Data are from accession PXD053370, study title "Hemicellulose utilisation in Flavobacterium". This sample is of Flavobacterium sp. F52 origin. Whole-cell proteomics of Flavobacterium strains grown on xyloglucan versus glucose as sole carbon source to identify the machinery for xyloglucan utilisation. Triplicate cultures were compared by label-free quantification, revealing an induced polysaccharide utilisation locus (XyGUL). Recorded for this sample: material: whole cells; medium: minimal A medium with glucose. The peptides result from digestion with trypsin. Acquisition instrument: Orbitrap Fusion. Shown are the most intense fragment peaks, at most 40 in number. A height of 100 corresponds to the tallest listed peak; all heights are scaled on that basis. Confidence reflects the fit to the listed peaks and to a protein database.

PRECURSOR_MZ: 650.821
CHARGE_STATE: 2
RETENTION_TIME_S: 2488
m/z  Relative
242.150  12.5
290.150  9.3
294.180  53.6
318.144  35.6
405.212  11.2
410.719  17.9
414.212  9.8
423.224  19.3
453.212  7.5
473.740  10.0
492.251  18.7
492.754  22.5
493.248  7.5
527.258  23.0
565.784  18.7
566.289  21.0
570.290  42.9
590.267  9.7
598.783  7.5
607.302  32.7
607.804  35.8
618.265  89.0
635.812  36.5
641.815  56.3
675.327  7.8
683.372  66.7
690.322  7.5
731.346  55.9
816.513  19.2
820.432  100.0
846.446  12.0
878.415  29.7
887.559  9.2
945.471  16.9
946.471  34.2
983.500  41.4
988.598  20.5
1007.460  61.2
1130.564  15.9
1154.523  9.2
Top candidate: (+26.02)-SGFYHLFEFK
ID confidence: 0.60
Neutral mass: 1299.627 Da
Annotation: [(290.150, "a3"), (294.180, "y2"), (318.144, "b3"), (405.212, "y3-18"), (410.719, "y6^2"), (414.212, "internal-YHL"), (423.224, "y3"), (492.251, "y7^2"), (492.754, "y7^2 isotope"), (527.258, "internal-HLFE"), (565.784, "y8^2"), (566.289, "y8^2 isotope"), (570.290, "y4"), (590.267, "a5"), (618.265, "b5"), (641.815, "p-18^2"), (683.372, "y5"), (731.346, "b6"), (820.432, "y6"), (878.415, "b7"), (983.500, "y7"), (1007.460, "b8"), (1130.564, "y8"), (1154.523, "b9")]